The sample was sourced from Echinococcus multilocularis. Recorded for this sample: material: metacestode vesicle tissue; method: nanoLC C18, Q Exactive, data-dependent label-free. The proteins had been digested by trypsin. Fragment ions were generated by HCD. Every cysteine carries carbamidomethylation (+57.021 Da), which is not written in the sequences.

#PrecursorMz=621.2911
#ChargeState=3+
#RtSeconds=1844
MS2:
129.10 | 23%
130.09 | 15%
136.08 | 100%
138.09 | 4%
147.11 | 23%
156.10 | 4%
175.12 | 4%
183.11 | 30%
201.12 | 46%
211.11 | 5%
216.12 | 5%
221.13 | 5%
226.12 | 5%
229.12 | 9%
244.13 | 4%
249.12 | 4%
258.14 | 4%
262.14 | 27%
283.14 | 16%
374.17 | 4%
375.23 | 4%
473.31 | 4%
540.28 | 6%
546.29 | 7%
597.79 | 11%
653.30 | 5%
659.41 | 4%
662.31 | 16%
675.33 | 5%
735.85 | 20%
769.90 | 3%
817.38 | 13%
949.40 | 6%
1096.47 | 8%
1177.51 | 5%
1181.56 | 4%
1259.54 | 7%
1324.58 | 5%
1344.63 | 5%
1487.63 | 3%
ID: EVYFEDRFTEGNIDK (firm, 99%)
Modified residues: none | Precursor error: -0.8 ppm | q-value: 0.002 | Neutral mass: 1860.851 Da | Cleavage: one end was not made by the enzyme | Residues whose order the peaks leave open: E1-V2, R7-T9, G11-N12
Fragment assignments: y1 at 147.11, y2 at 262.14, y3 at 375.23, y5 at 546.29, y6 at 675.33, y9++ at 540.28, y10++ at 597.79, y11++ at 662.31, y12++ at 735.85, y13++ at 817.38, b2 at 229.12, b12 at 1487.63, y1-H2O at 129.10, y1-NH3 at 130.09, y2-H2O at 244.13, y11-H2O++ at 653.30, b2-H2O at 211.11, b3-H2O at 374.17, a2 at 201.12, internal-FT-CO at 221.13, internal-FT at 249.12, imm. Y at 136.08